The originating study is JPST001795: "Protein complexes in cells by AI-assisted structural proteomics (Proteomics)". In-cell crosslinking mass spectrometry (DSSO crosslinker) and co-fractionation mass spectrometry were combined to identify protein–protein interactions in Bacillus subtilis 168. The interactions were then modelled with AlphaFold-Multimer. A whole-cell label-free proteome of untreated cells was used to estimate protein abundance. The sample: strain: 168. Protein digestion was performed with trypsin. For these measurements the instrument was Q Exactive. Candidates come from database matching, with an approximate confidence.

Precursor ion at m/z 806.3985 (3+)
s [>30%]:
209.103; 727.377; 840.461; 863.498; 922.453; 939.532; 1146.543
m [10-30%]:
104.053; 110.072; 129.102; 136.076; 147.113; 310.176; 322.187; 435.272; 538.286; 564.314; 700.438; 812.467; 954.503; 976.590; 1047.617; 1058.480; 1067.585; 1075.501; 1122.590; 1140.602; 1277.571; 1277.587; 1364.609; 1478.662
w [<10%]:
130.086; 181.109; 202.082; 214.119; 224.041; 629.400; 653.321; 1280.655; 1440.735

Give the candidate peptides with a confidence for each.
HAILEYLVNSMAH(ox)PTADDIYK (90%); alternatively HAILEYLVNSM(ox)AHPTADDIYK (10%)
These differ only in where the modification sits.

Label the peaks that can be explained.
104.053,Imm-M
110.072,Imm-H
129.102,y1-H2O
130.086,y1-NH3
136.076,Imm-Y
147.113,y1
181.109,a2
202.082,int NS
209.103,b2
214.119,int VN
310.176,y2
322.187,b3
435.272,b4
538.286,y4
564.314,b5
727.377,b6
812.467,a7
840.461,b7
922.453,y8
939.532,b8
1058.480,y9-NH3
1075.501,y9
1122.590,b10-H2O
1140.602,b10
1146.543,y10
1277.587,y11
1364.609,y12
1478.662,y13

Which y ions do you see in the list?
y1, y2, y4, y8, y9, y10, y11, y12 and y13.

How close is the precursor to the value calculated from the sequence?
Taking 806.3984 as the calculated m/z, the error equals +0.2 ppm.

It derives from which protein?
Peroxide operon regulator (perR, P71086), residues 25 to 45.

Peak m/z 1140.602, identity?
Peak at m/z 1140.602, assigned b10: the first 10 residues (HAILEYLVNS), charge 1+.